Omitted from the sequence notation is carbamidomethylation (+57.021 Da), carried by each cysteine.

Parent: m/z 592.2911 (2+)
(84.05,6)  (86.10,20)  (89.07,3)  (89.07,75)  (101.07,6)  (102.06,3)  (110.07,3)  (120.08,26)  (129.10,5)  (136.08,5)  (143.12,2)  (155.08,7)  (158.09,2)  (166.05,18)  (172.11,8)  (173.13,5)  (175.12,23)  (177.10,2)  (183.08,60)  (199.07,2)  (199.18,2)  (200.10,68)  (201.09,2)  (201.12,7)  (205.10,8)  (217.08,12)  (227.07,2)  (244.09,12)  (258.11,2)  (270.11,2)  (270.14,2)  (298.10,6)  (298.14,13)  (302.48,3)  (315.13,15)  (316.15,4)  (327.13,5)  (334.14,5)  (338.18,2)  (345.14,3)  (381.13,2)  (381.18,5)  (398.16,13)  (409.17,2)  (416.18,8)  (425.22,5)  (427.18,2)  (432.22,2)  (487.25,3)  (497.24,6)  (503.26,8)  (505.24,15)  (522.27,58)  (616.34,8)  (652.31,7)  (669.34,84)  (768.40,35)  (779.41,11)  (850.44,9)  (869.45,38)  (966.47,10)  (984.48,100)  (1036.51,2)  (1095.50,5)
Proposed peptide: AQDTVFPSYR
Confidence: 99%
Elemental formula: C53H78N14O17; Error: +0.6 ppm; Intensity explained: 75%; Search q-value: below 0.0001
Ions assigned:
(84.05,6) [Imm-Q-NH3]  (86.10,20) [unknown]  (89.07,3) [unknown]  (89.07,75) [unknown]  (101.07,6) [Imm-Q]  (102.06,3) [unknown]  (110.07,3) [unknown]  (120.08,26) [Imm-F]  (129.10,5) [unknown]  (136.08,5) [Imm-Y]  (143.12,2) [unknown]  (155.08,7) [unknown]  (158.09,2) [y1-NH3+]  (166.05,18) [unknown]  (172.11,8) [a2+]  (173.13,5) [TV-CO internal]  (175.12,23) [y1+]  (177.10,2) [unknown]  (183.08,60) [b2-NH3+]  (199.07,2) [DT-H2O internal]  (199.18,2) [unknown]  (200.10,68) [b2+]  (201.09,2) [unknown]  (201.12,7) [TV internal]  (205.10,8) [unknown]  (217.08,12) [DT internal]  (227.07,2) [unknown]  (244.09,12) [QD internal]  (258.11,2) [unknown]  (270.11,2) [unknown]  (270.14,2) [unknown]  (298.10,6) [b3-NH3+]  (298.14,13) [DTV-H2O internal]  (302.48,3) [unknown]  (315.13,15) [b3+]  (316.15,4) [DTV internal]  (327.13,5) [QDT-H2O internal]  (334.14,5) [unknown]  (338.18,2) [y2+]  (345.14,3) [QDT internal]  (381.13,2) [unknown]  (381.18,5) [unknown]  (398.16,13) [b4-H2O+]  (409.17,2) [unknown]  (416.18,8) [b4+]  (425.22,5) [y3+]  (427.18,2) [unknown]  (432.22,2) [unknown]  (487.25,3) [unknown]  (497.24,6) [b5-H2O+]  (503.26,8) [unknown]  (505.24,15) [y4-NH3+]  (522.27,58) [y4+]  (616.34,8) [unknown]  (652.31,7) [y5-NH3+]  (669.34,84) [y5+]  (768.40,35) [y6+]  (779.41,11) [unknown]  (850.44,9) [unknown]  (869.45,38) [y7+]  (966.47,10) [y8-H2O+]  (984.48,100) [y8+]  (1036.51,2) [unknown]  (1095.50,5) [y9-NH3+]
Probable co-eluting peptide: FGEAYLAQER/2 at m/z 592.29, with 205.10 -> b2+; 334.14 -> b3+; 432.22 -> y3+; 503.26 -> y4+; 616.34 -> y5+; 779.41 -> y6+; 850.44 -> y7+; 1036.51 -> y9+

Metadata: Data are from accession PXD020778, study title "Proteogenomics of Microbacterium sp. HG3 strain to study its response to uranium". The sample was taken from Microbacterium sp. The sample: strain: HG3. The protease here was trypsin. What were the spectra measured on? Q Exactive HF.